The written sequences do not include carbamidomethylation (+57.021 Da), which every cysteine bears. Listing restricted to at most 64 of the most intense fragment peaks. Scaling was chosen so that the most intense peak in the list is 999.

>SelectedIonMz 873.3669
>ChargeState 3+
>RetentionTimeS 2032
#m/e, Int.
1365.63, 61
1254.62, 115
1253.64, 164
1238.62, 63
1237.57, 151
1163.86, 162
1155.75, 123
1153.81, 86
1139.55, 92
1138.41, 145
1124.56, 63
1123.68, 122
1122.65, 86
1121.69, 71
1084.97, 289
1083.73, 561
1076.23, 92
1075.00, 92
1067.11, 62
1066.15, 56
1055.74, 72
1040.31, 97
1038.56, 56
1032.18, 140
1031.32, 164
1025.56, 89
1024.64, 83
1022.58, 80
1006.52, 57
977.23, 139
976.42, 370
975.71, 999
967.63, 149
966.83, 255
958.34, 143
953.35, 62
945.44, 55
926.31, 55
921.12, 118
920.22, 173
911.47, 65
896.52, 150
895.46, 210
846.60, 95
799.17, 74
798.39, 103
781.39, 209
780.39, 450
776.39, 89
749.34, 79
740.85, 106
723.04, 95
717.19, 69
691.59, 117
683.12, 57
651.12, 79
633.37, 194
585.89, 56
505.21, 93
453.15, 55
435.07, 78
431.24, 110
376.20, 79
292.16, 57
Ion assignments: 376.20 y3 | 505.21 y4 | 633.37 y5 | 780.39 y6 | 895.46 y7 | 1024.64 y8 | 1138.41 y9 | 1253.64 y10 | 691.59 y11^2 | 975.71 y16^2 | 1040.31 y17^2 | 1083.73 y18^2 | 723.04 y18^3 | 1163.86 y19^2 | 776.39 y19^3 | 453.15 b3 | 1237.57 b10 | 1365.63 b11 | 740.85 b12^2 | 920.22 b15^2 | 781.39 y6 isotope | 896.52 y7 isotope | 1139.55 y9 isotope | 1238.62 b10 isotope | 1254.62 y10 isotope
Possible identities:
  [Formyl]-TYCSEPEKVDKDNEDFQESNR	more likely than not
  T[Formyl]YCSEPEKVDKDNEDFQESNR	less likely
The doubt is over which residue is modified.
From protein: Ceruloplasmin (CP, P00450); Position in protein: 238-258; Organism: Homo sapiens

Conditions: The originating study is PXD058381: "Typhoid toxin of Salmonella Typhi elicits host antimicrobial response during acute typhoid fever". The sample comes from Homo sapiens. Experimental condition: material: blood plasma, immunodepleted of 14 abundant proteins. Peptides were generated by digestion with trypsin. Tandem mass spectra were obtained on LTQ Orbitrap Elite by means of CID fragmentation. Fragments were measured at unit resolution, so match them within 0.5 m/z.